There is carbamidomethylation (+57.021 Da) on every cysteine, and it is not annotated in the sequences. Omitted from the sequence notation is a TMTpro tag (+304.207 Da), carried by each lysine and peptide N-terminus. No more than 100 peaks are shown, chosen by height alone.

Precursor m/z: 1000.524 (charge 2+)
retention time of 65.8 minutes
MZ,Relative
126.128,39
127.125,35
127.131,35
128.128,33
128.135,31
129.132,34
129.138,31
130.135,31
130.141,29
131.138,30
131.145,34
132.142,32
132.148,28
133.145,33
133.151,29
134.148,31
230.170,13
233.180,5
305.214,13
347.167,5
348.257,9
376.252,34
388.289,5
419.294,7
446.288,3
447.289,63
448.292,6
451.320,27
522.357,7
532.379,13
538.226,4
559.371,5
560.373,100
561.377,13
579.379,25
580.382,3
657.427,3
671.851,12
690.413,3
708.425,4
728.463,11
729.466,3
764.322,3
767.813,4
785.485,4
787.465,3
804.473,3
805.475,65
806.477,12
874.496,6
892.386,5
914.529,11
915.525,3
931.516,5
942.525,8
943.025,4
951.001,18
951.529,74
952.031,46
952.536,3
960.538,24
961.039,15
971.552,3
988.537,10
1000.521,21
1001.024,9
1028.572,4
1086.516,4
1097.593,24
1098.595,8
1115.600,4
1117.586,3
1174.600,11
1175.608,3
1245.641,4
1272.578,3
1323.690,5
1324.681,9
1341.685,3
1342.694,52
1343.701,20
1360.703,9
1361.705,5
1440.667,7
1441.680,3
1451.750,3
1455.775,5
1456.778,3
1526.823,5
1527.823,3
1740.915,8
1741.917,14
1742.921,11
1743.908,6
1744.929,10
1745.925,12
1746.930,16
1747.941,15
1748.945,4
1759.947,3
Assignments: b3 (560.373); prec-H3PO4^2 (951.529); y5 (805.475); b2 (447.289); y12-H3PO4 (1342.694); prec-H3PO4^2 isotope (952.031); reporter (126.128); reporter (127.125); reporter (127.131); reporter (131.145); reporter (129.132); b1 (376.252); reporter (133.145); reporter (128.128); reporter (132.142); reporter (128.135); reporter (130.135); reporter (129.138); reporter (134.148); reporter (131.138); reporter (130.141); reporter (133.151); reporter (132.148); y1 (451.320); y3 (579.379); b10-H3PO4 (1097.593); prec^2 (1000.521); y12-H3PO4 isotope (1343.701); cleaved tag (305.214); a3 (532.379); b3 isotope (561.377); y5 isotope (806.477); y12-H3PO4^2 (671.851); y10-H3PO4 (1174.600); b7 (914.529); b5 (728.463); y8-H3PO4 (988.537); prec^2 isotope (1001.024); a1 (348.257); b10-H3PO4 isotope (1098.595); y12 (1440.667); y2 (522.357); a2 (419.294); b2 isotope (448.292); y6-H3PO4 (874.496); y13-H3PO4 (1455.775); y7-H3PO4 (931.516); b12-H3PO4 (1323.690); y14-H3PO4 (1526.823); b6 (785.485); y11-H3PO4 (1245.641); y4 (708.425); b9 (1028.572); y8 (1086.516); prec-H3PO4^2 2nd isotope (952.536); y14-H3PO4 isotope (1527.823); y12 isotope (1441.680); b7 isotope (915.525); y9-H3PO4 (1117.586); y3 isotope (580.382); y10 (1272.578); y10-H3PO4 isotope (1175.608); b4 (657.427); y5-H2O (787.465); y13-H3PO4 isotope (1456.778); b14-H3PO4 (1451.750); y4-H2O (690.413); b5 isotope (729.466); b8 (971.552)
Proposed sequence: AALPAGEGGS[+79.9663]PEGAK
Reliability: 99%
Mods: phosphorylation on S10
Molecular formula: C71[13C]14H141N18[15N]4O30P
Share of listed intensity explained: 84%
Backbone bonds with an ion: 14 of 14
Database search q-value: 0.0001
Measured neutral mass: 1999.033 Da

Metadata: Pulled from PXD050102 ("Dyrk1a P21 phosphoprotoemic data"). Organism of origin: Mus musculus. Experimental condition: material: whole brain; time: postnatal day 21; extract: phosphopeptide immunoaffinity enrichment. Proteolytic enzyme: trypsin. Data were collected with HCD fragmentation on Orbitrap Fusion.